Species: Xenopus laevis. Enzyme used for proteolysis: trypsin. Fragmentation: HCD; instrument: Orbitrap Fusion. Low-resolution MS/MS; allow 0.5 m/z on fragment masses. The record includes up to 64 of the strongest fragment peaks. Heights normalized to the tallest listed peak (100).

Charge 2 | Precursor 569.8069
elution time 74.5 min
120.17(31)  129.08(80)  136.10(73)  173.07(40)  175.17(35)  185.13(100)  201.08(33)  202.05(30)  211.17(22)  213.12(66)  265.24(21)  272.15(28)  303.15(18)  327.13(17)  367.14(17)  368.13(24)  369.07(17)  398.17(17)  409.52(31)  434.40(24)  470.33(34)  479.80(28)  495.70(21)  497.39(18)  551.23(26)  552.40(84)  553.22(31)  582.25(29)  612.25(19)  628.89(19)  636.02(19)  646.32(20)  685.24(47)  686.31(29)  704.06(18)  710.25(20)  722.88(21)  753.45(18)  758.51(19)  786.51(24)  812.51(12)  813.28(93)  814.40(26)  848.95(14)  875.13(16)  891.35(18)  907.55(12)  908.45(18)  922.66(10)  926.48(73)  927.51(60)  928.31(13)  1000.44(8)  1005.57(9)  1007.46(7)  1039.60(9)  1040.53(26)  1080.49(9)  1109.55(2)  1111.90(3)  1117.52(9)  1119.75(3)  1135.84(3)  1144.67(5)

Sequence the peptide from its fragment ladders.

Precursor m/z = 569.8069, charge = 2+, neutral mass = 1137.599 Da.

y ions, from the C-terminus, starting at water plus a proton (19.018):
y1 175.17: +156.15 = R
y2 272.15: +96.98 = P
y4 582.25: +310.10 = possibly F + Y, or M(+15.99) + Y
y5 685.24: +102.99 = C
y6 813.28: +128.04 = K/Q
y7 926.48: +113.20 = L/I
y8 1039.60: +113.12 = L/I
Delta (MH+ - last y): 99.01 = V

Putting the steps together: VLL(K/Q)C<310.10>PR. This is not a full sequence. Read L as L or I.

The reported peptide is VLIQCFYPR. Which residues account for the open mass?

- FY: calculated 310.132, observed 310.10
Its calculated mass is 1137.600 Da, and the precursor gives 1137.599.

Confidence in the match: 99%
Annotated peaks:
m/z 175.17: y1
m/z 272.15: y2
m/z 582.25: y4
m/z 685.24: y5
m/z 813.28: y6
m/z 926.48: y7
m/z 1039.60: y8
m/z 213.12: b2
m/z 908.45: y7-18
m/z 185.13: a2
m/z 120.17: imm(F)
m/z 136.10: imm(Y)
m/z 814.40: y6 iso1